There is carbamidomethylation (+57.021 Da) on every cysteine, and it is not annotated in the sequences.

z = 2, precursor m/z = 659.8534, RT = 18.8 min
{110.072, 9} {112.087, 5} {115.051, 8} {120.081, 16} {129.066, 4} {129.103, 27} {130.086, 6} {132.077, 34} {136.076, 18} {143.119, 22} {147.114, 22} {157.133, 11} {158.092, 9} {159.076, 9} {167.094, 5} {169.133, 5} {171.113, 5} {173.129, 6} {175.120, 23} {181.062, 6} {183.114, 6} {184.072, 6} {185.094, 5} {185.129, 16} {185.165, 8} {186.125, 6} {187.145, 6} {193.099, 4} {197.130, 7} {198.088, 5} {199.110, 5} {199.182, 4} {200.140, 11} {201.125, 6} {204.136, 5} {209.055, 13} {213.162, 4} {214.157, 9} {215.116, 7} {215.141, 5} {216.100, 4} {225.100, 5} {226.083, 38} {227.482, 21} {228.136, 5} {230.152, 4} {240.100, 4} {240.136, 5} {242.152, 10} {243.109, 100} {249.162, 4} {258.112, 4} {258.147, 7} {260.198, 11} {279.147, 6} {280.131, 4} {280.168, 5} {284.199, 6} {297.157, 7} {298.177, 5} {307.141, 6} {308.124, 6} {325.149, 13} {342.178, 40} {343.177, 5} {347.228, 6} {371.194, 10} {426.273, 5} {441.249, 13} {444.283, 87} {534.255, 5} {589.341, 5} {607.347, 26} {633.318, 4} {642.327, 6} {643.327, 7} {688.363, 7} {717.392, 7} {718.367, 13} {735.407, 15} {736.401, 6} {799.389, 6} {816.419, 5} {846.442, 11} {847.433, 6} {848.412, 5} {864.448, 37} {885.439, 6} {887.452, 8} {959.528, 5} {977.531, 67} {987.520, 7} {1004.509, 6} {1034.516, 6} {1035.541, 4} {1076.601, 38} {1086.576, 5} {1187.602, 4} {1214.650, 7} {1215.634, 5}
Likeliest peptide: NQVLEQYPSLK (0.99)
Mods: none
Formula: C59H95N15O19
Calculated monoisotopic mass: 1317.6929 Da
Precursor mass error: -0.5 ppm
Bond coverage: 9 of 10
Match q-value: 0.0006
Stretches of unproven order: N1-Q2
Ion assignments: y1-18 = 129.103; y1-17 = 130.086; immonium Y = 136.076; y1 = 147.114; int. SL-28 = 173.129; int. SL-18 = 183.114; int. PS = 185.094; int. VL-28 = 185.165; int. QV-28 = 200.140; int. SL = 201.125; int. VL = 213.162; a2 = 215.116; b2-18 = 225.100; b2-17 = 226.083; int. QV = 228.136; b2 = 243.109; y2 = 260.198; int. PSL-18 = 280.168; int. PSL = 298.177; b3-17 = 325.149; b3 = 342.178; y3 = 347.228; int. LEQ = 371.194; y4-18 = 426.273; y4 = 444.283; int. LEQY = 534.255; y5-18 = 589.341; y5 = 607.347; y6-18 = 717.392; y6 = 735.407; y7-18 = 846.442; y7 = 864.448; y8-18 = 959.528; y8 = 977.531; y9 = 1076.601

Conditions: Digestion enzyme: trypsin. The mass spectrometer used was Q Exactive HF, with HCD as the fragmentation method.